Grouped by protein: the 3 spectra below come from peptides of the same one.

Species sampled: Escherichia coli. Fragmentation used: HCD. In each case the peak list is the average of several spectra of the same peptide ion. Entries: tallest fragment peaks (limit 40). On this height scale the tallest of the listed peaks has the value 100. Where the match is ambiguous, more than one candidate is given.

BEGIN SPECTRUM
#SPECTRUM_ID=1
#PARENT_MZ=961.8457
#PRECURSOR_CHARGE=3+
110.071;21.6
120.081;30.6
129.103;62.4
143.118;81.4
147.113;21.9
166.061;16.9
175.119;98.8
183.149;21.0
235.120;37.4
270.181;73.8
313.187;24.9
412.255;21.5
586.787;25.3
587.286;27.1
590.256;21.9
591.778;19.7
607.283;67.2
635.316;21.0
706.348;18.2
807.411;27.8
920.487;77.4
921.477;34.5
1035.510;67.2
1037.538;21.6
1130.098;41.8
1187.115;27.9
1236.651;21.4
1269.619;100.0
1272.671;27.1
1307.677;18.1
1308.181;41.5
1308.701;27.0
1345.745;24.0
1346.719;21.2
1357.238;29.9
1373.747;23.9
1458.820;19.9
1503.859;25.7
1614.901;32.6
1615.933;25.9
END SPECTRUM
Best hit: AVVAAVDALGLLEEIKPHDLTVPYGDR with a sodium ion in place of a proton (+21.982 Da); the site is not settled [0.99]
Marked peaks:
- 110.071: imm H
- 143.118: a2
- 175.119: y1
- 235.120: internal PH
- 270.181: b3
- 412.255: b5
- 586.787: y10(2+)
- 587.286: y10(2+)+i
- 590.256: y5-NH3
- 607.283: y5
- 635.316: y11(2+)
- 706.348: y6
- 807.411: y7
- 920.487: y8
- 921.477: y8+i
- 1035.510: y9
- 1037.538: y18(2+)
- 1130.098: b22-H2O(2+)
- 1187.115: y21(2+)
- 1236.651: y22(2+)
- 1269.619: y11
- 1307.677: y24(2+)
- 1308.181: y24(2+)+i
- 1308.701: y24(2+)+2i
- 1345.745: a14
- 1346.719: b26-NH3(2+)
- 1357.238: y25(2+)
- 1373.747: b14
- 1614.901: b16

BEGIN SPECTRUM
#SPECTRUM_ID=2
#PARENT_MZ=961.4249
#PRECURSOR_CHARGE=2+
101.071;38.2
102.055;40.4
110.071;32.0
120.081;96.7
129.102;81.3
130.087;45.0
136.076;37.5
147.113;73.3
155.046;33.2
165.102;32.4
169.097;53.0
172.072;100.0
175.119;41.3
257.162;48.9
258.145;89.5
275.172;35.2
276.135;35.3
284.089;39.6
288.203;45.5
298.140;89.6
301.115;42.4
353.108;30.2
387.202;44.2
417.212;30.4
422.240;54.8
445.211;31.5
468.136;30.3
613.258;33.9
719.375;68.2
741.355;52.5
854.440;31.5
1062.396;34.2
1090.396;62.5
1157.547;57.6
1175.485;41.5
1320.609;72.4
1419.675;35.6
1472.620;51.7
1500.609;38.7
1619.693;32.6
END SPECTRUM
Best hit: GNESDVYSSEIPAEFQK plus a sodium ion in place of a proton (+21.982 Da), site not determined [0.99]
Marked peaks:
- 101.071: imm Q
- 102.055: imm E
- 120.081: imm F
- 129.102: y1-H2O
- 130.087: y1-NH3
- 136.076: imm Y
- 147.113: y1
- 155.046: b2-NH3
- 169.097: internal PA
- 172.072: b2
- 257.162: y2-H2O
- 258.145: y2-NH3
- 275.172: y2
- 276.135: internal FQ
- 284.089: b3-NH3
- 298.140: internal PAE
- 301.115: b3
- 422.240: y3
- 445.211: internal PAEF
- 719.375: y6
- 1062.396: a10
- 1090.396: b10
- 1157.547: y10
- 1320.609: y11
- 1419.675: y12
- 1472.620: a14
- 1500.609: b14

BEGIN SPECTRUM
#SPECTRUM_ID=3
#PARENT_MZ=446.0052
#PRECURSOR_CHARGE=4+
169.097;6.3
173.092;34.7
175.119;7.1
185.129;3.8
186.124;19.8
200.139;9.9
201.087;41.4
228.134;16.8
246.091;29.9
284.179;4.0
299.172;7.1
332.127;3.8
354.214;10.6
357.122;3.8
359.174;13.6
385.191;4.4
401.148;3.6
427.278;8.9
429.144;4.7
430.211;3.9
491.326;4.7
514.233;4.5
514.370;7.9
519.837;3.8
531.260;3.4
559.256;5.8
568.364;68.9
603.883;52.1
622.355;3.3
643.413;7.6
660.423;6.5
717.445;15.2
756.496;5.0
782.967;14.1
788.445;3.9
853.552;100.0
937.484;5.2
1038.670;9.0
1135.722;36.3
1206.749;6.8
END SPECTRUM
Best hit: AEM(ox)NIAPGKPLELLLR [0.99]
Marked peaks:
- 169.097: internal AP
- 173.092: a2
- 175.119: y1
- 185.129: internal IA
- 186.124: internal GK
- 200.139: internal NI-CO
- 201.087: b2
- 228.134: internal NI
- 299.172: internal NIA
- 354.214: internal APGK
- 427.278: y7(2+)
- 491.326: y8(2+)
- 514.370: y4
- 519.837: y9(2+)
- 568.364: y10(2+)
- 603.883: y11(2+)
- 622.355: internal PGKPLE
- 643.413: y5
- 660.423: y12(2+)
- 717.445: y13(2+)
- 756.496: y6
- 853.552: y7
- 1038.670: y9
- 1135.722: y10
- 1206.749: y11

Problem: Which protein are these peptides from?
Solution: Valine--tRNA ligase (valS, P07118).

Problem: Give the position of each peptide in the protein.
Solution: GNESDVYSSEIPAEFQK (318-334), AVVAAVDALGLLEEIKPHDLTVPYGDR (343-369), AEMNIAPGKPLELLLR (812-827).

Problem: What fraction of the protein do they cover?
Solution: Residues covered: 60; residues in the protein: 951; coverage: 6%.